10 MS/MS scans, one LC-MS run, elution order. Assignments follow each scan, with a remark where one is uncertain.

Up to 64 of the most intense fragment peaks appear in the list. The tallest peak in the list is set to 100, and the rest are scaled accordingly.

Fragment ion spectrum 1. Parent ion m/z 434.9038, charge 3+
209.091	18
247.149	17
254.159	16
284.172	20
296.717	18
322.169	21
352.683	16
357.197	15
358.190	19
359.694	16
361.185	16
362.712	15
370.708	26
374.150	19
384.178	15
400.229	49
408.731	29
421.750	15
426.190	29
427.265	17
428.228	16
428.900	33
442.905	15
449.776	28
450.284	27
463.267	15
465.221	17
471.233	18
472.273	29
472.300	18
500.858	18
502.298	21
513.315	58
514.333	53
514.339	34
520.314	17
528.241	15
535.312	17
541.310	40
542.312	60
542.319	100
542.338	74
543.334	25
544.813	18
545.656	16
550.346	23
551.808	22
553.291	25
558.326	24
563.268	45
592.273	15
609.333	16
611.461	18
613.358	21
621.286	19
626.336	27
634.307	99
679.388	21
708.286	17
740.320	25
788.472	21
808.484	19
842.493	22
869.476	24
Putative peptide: REAALKAESEAK
Confidence in the match: good
Formula: C54H95N17O20 | Share of listed intensity explained: 21%
Peak annotations: y6 = 634.307; a5 = 513.315; a4 = 400.229; y5 = 563.268; b5 = 541.310; prec-H2O+++ = 428.900; b8 = 869.476; b4 = 428.228

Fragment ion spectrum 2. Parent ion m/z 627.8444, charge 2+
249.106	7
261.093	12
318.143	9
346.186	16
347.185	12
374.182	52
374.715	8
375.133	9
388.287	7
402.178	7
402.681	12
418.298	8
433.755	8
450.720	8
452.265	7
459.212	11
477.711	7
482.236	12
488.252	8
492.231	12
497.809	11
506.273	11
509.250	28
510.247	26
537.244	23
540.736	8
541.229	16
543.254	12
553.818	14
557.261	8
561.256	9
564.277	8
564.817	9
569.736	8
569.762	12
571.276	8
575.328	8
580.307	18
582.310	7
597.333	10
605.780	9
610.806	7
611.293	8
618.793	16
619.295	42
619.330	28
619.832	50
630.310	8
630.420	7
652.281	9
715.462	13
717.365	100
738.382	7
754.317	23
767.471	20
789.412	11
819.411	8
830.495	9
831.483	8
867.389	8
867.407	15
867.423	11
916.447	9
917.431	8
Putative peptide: MENLHEILKK
Confidence in the match: firm
Formula: C55H95N15O16S | Share of listed intensity explained: 17%
Peak annotations: prec-NH3++ = 619.330; b6 = 754.317; y6 = 767.471; b7 = 867.407; y9-NH3++ = 553.818; b8-NH3++ = 482.236; b2 = 261.093; y8++ = 497.809; b3 = 375.133; y3 = 388.287; y5 = 630.420

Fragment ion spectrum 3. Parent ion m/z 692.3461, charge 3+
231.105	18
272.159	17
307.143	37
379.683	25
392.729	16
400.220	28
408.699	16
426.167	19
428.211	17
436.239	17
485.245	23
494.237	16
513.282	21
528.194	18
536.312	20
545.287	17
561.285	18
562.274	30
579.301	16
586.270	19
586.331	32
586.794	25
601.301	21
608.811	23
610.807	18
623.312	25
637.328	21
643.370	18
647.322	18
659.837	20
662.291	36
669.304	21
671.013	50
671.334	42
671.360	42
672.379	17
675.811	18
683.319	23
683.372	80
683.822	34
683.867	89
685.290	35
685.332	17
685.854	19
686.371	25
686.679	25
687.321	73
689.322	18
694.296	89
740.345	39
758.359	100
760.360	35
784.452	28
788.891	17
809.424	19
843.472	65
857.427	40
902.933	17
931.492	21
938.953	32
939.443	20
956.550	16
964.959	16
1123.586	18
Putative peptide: AKAETGLLM(+15.99)GTEVATAAHC(+57.02)K
Confidence in the match: firm
Formula: C86H147N25O30S2 | Share of listed intensity explained: 36%
Peak annotations: y7 = 758.359; y6 = 687.321; prec-CH4SO+++ = 671.013; b7 = 671.360; y8 = 857.427; y7-H2O = 740.345; y2 = 307.143; b8 = 784.452; b4 = 400.220; prec-NH3+++ = 686.679; y7++ = 379.683; b9 = 931.492; y6-H2O = 669.304; b12-NH3++ = 601.301; b14-H2O++ = 685.854; y5 = 586.270; int. TGL = 272.159; b11++ = 545.287; y17++ = 902.933; b19++ = 964.959; b8++ = 392.729

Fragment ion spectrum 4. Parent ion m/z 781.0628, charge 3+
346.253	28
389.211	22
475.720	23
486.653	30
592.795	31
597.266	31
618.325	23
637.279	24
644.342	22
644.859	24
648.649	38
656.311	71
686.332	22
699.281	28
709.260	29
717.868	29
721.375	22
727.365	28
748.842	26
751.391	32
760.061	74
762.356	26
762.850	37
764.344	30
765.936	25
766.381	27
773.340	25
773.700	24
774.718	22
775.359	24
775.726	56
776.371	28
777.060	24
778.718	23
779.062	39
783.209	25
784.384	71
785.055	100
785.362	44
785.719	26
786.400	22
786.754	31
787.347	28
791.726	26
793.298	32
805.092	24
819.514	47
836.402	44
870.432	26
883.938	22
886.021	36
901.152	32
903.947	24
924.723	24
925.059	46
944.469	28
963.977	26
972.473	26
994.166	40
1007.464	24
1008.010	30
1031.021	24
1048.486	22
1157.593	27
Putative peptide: GGGILHAVIPDEKM(+15.99)AATQTGSGSK
Confidence in the match: good
Formula: C98H165N29O35S | Share of listed intensity explained: 12%
Peak annotations: y13++ = 656.311; y9 = 836.402; b14++ = 717.868; y19-NH3++ = 963.977; y19++ = 972.473; y15++ = 762.356; y18++ = 903.947

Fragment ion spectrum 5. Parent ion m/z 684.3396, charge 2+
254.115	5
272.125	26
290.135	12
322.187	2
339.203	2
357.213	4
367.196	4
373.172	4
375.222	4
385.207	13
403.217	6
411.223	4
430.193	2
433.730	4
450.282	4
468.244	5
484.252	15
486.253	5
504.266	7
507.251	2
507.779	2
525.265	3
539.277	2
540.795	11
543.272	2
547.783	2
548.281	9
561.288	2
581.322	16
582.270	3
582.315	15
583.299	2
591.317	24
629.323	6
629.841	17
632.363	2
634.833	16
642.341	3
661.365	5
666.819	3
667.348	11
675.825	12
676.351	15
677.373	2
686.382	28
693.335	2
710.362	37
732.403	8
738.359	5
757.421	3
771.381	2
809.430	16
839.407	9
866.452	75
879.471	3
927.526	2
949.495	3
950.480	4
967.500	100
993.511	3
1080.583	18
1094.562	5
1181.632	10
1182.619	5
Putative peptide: WSTNFALHYTK
Confidence in the match: good
Formula: C65H90N16O17 | Share of listed intensity explained: 8%
Peak annotations: prec-NH3++ = 675.825; y4 = 548.281; y6 = 732.403; y9 = 1094.562; y5 = 661.365; y3 = 411.223; y7 = 879.471; y8 = 993.511; y9++ = 547.783

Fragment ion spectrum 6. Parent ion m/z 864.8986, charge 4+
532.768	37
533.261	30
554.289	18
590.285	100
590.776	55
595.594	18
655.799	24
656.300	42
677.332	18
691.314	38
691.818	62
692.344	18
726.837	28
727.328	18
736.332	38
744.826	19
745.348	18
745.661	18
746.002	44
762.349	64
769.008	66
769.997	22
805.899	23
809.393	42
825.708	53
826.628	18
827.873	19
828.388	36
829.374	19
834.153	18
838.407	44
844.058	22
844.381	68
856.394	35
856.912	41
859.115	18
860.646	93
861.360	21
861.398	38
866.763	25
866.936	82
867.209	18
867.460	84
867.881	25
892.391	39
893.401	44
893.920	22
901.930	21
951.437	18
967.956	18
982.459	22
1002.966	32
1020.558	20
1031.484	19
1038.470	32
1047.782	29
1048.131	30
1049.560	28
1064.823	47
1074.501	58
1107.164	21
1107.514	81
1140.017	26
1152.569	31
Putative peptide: HQTIQGYVHDMAAAMEGGAAGHAGIFSNAMDVAK
Confidence in the match: good
Formula: C147H226N44O47S3 | Share of listed intensity explained: 40%
Peak annotations: b10++ = 590.285; prec-NH3++++ = 860.646; b23+++ = 769.008; b14++ = 762.349; b12++ M+1 = 691.818; b25+++ = 825.708; y19-NH3++ = 893.401; b16++ = 892.391; b12++ = 691.314; b9++ = 532.768; b7 = 828.388; y22++ = 1038.470; y21++ = 1002.966; y11 = 1152.569; b13++ = 726.837; b11++ = 655.799; y9 = 982.459; y26+++ = 844.058; y19++ = 901.930; y33+++ = 1107.164; b15++ = 827.873; b22+++ = 745.348

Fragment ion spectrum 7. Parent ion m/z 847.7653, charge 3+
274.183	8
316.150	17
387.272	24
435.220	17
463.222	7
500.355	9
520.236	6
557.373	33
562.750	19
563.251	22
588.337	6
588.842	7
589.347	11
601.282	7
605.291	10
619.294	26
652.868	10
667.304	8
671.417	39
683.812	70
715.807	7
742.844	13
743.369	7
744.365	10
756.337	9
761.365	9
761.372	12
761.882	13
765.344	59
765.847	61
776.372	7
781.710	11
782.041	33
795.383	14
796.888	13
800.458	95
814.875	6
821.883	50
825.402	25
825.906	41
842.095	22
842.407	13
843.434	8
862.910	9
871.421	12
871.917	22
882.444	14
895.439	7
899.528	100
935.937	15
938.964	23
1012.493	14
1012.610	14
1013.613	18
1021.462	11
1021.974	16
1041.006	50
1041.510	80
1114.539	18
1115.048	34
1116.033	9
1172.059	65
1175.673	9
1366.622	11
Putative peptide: STNHQNLVDDIEYLVENGIIVR
Confidence in the match: firm
Formula: C110H177N31O38 | Share of listed intensity explained: 56%
Peak annotations: y8 = 899.528; y7 = 800.458; b12++ = 683.812; b13++ M+1 = 765.847; b13++ = 765.344; b14++ = 821.883; y6 = 671.417; y5 = 557.373; b11++ = 619.294; y3 = 387.272; b15++ M+1 = 871.917; prec-NH3+++ = 842.095; b10++ M+1 = 563.251; b10++ = 562.750; y9 M+1 = 1013.613; b16++ = 935.937; y9 = 1012.610; b7 = 795.383; b15++ = 871.421; b12 = 1366.622; b18++ = 1021.462; y11++ = 652.868; b13-H2O++ = 756.337; y4 = 500.355; b15-NH3++ = 862.910; y10 = 1175.673; y2 = 274.183; y10++ M+1 = 588.842; y10++ = 588.337

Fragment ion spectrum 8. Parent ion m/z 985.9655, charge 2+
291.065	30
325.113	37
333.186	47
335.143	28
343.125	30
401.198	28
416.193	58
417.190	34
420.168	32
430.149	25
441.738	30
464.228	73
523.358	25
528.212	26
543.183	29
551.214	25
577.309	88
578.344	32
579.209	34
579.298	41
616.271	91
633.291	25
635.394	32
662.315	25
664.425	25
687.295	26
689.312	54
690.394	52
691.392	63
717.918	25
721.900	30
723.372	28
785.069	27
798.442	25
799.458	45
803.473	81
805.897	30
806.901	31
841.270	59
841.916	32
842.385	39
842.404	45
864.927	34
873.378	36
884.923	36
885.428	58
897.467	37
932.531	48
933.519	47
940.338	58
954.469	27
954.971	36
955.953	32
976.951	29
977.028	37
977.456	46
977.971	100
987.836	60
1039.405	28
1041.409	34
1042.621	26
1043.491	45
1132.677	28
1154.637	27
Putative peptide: SDSASMDM(+15.99)VVELLLMTGR
Confidence in the match: good
Next best: SDSASM(+15.99)DMVVELLLMTGR - speculative
Formula: C80H139N21O30S3 | Share of listed intensity explained: 33%
Peak annotations (top candidate): y5 = 577.309; y7 = 803.473; y4 = 464.228; b8 = 841.270; y16++ M+1 = 885.428; b9 = 940.338; y6 = 690.394; y8 = 932.531; y3 = 333.186; prec-NH3++ = 977.456; y16++ = 884.923; b6 = 579.209; b4-H2O = 343.125; y14++ = 805.897; prec-H2O++ = 976.951; b10 = 1039.405; b5-H2O = 430.149; a6 = 551.214

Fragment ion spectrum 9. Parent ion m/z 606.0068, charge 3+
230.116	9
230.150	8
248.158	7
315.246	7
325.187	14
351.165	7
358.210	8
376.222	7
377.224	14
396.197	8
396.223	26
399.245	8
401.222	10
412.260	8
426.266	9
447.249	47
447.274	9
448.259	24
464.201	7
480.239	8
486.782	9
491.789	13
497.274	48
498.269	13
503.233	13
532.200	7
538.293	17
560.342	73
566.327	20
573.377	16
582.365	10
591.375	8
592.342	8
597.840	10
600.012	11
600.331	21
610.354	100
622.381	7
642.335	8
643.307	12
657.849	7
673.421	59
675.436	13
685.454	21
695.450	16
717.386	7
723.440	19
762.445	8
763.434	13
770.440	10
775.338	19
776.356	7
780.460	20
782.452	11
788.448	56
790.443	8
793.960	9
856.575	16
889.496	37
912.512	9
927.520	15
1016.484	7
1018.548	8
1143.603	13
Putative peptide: TPLNAIIGFTDLLAQTK
Confidence in the match: good
Formula: C83H138N20O25 | Share of listed intensity explained: 61%
Peak annotations: b6 = 610.354; y5 = 560.342; y6 = 673.421; y7 = 788.448; b5 = 497.274; y4 = 447.249; y8 = 889.496; int. PLNA = 396.223; prec-NH3+++ = 600.331; b8 = 780.460; b7 = 723.440; y10-H2O++ = 538.293; b9 = 927.520; int. PLN = 325.187; b11 = 1143.603; b8-NH3 = 763.434; prec-H2O+++ = 600.012; y7-H2O = 770.440; b5-NH3 = 480.239; b6-H2O = 592.342; y2-H2O = 230.150; b8-H2O = 762.445; y9-H2O = 1018.548; y3-H2O = 358.210; y2 = 248.158; y3 = 376.222

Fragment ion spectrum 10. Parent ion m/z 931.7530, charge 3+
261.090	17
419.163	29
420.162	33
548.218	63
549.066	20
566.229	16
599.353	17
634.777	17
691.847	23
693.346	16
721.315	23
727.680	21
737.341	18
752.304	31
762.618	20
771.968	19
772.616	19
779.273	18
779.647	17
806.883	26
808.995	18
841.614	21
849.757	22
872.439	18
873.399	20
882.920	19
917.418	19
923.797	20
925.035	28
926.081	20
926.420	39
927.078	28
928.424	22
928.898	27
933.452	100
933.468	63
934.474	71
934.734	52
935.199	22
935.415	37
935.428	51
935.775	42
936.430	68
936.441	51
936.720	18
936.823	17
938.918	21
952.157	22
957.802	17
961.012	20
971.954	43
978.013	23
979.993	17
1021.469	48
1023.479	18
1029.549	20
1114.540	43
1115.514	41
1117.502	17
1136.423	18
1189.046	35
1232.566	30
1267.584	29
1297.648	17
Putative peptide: MEASFWTAEEIDLHQDLTDWNNK
Confidence in the match: tentative
Peak annotations: b5-H2O = 548.218; y15++ = 935.428; y17++ = 1021.469; y9-H2O = 1115.514; y15-H2O++ = 926.420; b6 = 752.304; b4 = 419.163; y7-NH3 = 873.399; prec-NH3+++ = 926.081; y7-H2O = 872.439; b2 = 261.090; b5 = 566.229

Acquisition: In terms of species, the sample is from Flavobacterium sp. F52. For digestion, trypsin was used. Recorded on Orbitrap Fusion.